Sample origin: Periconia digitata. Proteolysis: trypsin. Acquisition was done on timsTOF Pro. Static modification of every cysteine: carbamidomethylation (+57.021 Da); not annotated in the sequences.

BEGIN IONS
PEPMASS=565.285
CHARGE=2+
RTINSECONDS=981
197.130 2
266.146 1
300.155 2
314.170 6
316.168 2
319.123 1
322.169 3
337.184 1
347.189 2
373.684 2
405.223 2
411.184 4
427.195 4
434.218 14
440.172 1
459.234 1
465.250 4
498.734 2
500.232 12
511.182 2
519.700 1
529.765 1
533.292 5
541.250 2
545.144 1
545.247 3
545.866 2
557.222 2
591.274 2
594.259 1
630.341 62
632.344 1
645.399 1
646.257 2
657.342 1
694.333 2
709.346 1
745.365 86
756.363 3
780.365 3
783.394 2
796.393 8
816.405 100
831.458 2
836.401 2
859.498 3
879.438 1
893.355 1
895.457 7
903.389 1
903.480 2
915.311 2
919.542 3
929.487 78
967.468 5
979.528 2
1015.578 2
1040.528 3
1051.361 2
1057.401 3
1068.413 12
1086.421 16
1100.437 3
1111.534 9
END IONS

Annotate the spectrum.
y3 +AEK (347.189) | y4 +S (434.218) | y5 +V (533.292) | y6 +P (630.341) | y7 +D (745.365) | y8 +A (816.405) | y9 +L (929.487) | y9++ (465.250) | y10++ +E (529.765) | b3 +AEL (314.170) | b5 +AD (500.232) | b8 +PVS (783.394) | y10-H2O (1040.528) | b9-H2O (836.401) | int LAD (300.155)

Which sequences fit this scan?
AELADPVSAEK, 0.99